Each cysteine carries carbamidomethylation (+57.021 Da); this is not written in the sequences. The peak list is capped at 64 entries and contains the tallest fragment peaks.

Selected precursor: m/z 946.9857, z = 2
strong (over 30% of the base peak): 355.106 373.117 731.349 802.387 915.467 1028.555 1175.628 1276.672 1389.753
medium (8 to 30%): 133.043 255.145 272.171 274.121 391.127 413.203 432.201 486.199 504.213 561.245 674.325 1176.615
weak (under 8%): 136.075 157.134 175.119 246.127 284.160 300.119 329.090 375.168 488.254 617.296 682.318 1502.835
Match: ETCLITFLLAGIECPR (prob. 0.99)
PTMs: only the fixed ones
Precursor error: +1.7 ppm
Intensity explained: 87%
Cleavages seen: 13 of 15
Protein: Staphylococcal nuclease domain-containing protein 1 (Snd1, Q78PY7)
Residues: 547-562
Precursor neutral mass: 1891.957 Da
Stretches of unproven order: E1-C3
Fragment ions: 1276.672 = y11; 731.349 = y6; 802.387 = y7; 915.467 = y8; 1175.628 = y10; 1028.555 = y9; 373.117 = b3-H2O; 1389.753 = y12; 432.201 = y3; 391.127 = b3; 272.171 = y2; 486.199 = b4-H2O; 504.213 = b4; 561.245 = y4; 274.121 = int CL; 255.145 = y2-NH3; 133.043 = imm. C(cam); 674.325 = y5; 246.127 = int CL-CO; 617.296 = b5; 1502.835 = y13; 488.254 = int TCLI; 375.168 = int TCL; 175.119 = y1

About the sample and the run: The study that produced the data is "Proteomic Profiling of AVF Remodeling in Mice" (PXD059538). The sample comes from Mus musculus. Experimental condition: material: inferior vena cava tissue; time: postoperative day 7. Proteolytic enzyme: trypsin. Acquisition instrument: Q Exactive HF.